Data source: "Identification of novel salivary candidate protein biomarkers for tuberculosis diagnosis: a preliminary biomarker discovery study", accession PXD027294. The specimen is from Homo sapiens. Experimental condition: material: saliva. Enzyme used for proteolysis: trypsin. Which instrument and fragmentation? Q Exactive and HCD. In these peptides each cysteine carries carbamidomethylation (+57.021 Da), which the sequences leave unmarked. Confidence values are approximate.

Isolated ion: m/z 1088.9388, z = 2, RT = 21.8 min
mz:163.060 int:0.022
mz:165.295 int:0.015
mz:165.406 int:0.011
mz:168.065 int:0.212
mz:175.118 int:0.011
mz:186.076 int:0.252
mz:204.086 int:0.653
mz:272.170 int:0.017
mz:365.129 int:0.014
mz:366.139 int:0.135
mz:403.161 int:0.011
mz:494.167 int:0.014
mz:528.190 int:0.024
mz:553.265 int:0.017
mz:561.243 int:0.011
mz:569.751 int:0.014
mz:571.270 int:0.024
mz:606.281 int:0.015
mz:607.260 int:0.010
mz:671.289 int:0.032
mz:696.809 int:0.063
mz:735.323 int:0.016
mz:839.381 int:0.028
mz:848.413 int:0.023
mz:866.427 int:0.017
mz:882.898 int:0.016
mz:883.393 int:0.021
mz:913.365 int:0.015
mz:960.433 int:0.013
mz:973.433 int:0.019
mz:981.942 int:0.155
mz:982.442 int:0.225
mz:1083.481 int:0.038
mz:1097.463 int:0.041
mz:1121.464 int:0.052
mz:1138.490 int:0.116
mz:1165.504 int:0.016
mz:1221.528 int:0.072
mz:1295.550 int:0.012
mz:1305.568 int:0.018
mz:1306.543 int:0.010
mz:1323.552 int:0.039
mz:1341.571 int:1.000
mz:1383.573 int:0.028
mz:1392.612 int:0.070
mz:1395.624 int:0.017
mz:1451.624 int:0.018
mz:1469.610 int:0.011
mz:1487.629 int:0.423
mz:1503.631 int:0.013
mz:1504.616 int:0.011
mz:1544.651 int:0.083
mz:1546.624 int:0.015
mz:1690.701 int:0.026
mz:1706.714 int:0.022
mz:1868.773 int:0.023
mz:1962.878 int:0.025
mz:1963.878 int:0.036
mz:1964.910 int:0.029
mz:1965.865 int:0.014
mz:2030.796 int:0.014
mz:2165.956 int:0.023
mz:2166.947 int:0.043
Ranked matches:
1. FGCEIENN(+1038.38)R: probable, 90%
Theoretical neutral mass: 2175.8624 Da | Intensity explained: 69% | Species: Homo sapiens | Measured neutral mass: 2175.863 Da | Stretches of unproven order: F1-C3, E6-N8
Marked peaks: 168.065 [oxonium HexNAc-2H2O], 175.118 [y1], 186.076 [oxonium HexNAc-H2O], 204.086 [oxonium HexNAc], 365.129 [b3], 366.139 [oxonium HexHexNAc], 403.161 [internal CEI], 494.167 [b4], 528.190 [oxonium Hex2HexNAc], 569.751 [Y0^2], 607.260 [b5], 671.289 [Y1^2], 973.433 [y8-H2O], 1138.490 [Y0], 1341.571 [Y1], 1487.629 [Y1+Fuc], 1544.651 [Y2], 1690.701 [Y2+Fuc], 1706.714 [Y3], 1868.773 [Y4], 2030.796 [Y5]